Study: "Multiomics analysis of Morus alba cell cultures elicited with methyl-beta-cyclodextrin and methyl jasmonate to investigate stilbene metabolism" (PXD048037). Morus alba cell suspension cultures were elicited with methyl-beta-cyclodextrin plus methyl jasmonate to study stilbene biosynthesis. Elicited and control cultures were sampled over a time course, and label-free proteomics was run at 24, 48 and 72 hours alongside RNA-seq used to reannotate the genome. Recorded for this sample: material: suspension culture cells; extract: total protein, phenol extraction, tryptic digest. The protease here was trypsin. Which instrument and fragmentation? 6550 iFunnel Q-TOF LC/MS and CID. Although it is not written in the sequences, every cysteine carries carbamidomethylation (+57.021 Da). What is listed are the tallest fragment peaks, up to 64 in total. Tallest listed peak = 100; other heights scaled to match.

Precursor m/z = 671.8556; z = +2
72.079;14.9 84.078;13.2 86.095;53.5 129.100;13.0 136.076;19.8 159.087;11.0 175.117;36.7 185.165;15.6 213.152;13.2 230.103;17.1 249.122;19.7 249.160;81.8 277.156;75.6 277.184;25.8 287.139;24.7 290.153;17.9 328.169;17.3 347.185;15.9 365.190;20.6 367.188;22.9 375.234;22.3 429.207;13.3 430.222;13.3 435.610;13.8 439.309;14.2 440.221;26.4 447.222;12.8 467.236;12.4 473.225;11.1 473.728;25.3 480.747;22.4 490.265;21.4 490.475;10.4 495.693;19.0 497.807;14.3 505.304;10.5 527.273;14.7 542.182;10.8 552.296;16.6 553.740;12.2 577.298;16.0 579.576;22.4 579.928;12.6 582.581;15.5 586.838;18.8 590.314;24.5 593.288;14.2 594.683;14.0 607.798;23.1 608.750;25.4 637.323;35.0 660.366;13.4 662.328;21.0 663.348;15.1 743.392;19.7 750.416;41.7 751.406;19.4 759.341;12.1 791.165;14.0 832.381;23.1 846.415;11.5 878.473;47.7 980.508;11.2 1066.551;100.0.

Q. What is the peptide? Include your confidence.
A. YLSTQLFDSLR
Posterior probability: 0.99

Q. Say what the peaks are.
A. 86.095 -> imm L/I | 136.076 -> imm Y | 175.117 -> y1 | 249.160 -> a2 | 277.156 -> b2 | 375.234 -> y3 | 447.222 -> b4-18 | 490.265 -> y4 | 590.314 -> y10^2 | 593.288 -> b5 | 637.323 -> y5 | 663.348 -> precursor-17^2 | 750.416 -> y6 | 878.473 -> y7 | 1066.551 -> y9

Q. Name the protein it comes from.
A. Cysteine synthase (L484_006185, W9QKD7, Morus notabilis), residues 235 to 245.